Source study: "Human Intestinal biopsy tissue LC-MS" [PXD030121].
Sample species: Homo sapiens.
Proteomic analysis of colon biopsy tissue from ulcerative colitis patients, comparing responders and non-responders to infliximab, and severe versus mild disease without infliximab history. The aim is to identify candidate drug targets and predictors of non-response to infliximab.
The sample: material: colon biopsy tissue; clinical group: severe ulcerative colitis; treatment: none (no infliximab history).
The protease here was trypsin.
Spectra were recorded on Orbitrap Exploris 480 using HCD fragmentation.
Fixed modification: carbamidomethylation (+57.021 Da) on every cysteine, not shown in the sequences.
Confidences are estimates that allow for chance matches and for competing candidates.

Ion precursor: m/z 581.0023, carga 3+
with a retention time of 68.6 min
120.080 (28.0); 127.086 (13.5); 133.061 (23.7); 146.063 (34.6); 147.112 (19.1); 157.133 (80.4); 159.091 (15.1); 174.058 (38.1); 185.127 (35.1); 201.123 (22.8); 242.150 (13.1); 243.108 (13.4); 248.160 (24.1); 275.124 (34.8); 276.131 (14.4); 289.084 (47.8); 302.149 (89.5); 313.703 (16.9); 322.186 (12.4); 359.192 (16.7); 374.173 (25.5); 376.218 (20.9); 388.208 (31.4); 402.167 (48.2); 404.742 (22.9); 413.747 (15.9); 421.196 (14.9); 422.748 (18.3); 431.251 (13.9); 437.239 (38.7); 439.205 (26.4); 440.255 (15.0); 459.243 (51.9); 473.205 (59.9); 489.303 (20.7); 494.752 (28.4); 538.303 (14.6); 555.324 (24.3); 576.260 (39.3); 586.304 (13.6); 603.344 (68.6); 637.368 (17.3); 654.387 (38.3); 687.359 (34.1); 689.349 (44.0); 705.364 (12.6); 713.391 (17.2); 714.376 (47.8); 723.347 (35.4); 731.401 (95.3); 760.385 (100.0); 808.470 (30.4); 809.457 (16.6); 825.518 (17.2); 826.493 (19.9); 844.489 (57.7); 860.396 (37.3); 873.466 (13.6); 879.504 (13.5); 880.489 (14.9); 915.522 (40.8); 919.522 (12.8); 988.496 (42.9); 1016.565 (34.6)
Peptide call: ALAK[Carbamyl]QVATALQNLQTK
Confidence: highly likely
Modified residues: carbamylation on K4
Explained intensity: 42%
Annotated peaks: 731.401 -> y6 | 157.133 -> a2 | 603.344 -> y5 | 844.489 -> y7 | 714.376 -> y6-NH3 | 915.522 -> y8 | 654.387 -> b6 | 185.127 -> b2 | 1016.565 -> y9 | 808.470 -> b8-H2O | 555.324 -> b5 | 248.160 -> y2 | 404.742 -> b8-H2O++ | 376.218 -> y3 | 489.303 -> y4 | 147.112 -> y1 | 422.748 -> y7++ | 637.368 -> b6-NH3 | 713.391 -> y6-H2O | 359.192 -> y3-NH3 | 809.457 -> b8-NH3 | 413.747 -> b8++ | 440.255 -> b9-H2O++ | 880.489 -> b9-NH3 | 538.303 -> b5-NH3 | 879.504 -> b9-H2O | 243.108 -> int. QN | 242.150 -> int. LQ